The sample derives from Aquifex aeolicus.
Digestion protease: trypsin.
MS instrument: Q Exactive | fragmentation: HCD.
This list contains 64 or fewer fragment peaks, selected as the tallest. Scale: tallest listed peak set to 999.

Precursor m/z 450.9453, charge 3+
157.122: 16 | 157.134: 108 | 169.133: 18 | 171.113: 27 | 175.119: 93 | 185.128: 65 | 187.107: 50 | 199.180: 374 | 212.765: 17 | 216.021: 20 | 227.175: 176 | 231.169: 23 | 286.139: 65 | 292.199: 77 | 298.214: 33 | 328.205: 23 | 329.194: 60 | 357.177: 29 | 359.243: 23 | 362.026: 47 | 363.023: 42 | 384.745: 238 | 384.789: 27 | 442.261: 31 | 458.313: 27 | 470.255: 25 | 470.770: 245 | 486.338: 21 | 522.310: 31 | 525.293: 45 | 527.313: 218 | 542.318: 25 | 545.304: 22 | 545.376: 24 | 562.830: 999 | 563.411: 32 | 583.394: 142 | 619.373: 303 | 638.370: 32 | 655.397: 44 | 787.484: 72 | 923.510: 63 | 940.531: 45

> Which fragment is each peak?
y11++ 562.830, a2 199.180, y12++ 619.373, y9++ 470.770, y7++ 384.745, y10++ 527.313, b2 227.175, LA-CO internal 157.134, y1 175.119, LA internal 185.128, IGD internal 286.139, y9-NH3 923.510, y3 329.194, y9 940.531, y5-NH3 525.293, y6 655.397, b3 298.214, y6-NH3 638.370, y8++ 442.261, AIGD internal 357.177, IG internal 171.113, y5 542.318, y6++ 328.205

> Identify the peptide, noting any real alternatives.
ILAIGDIIGRPGR
Certainty: confident
Could also be: none close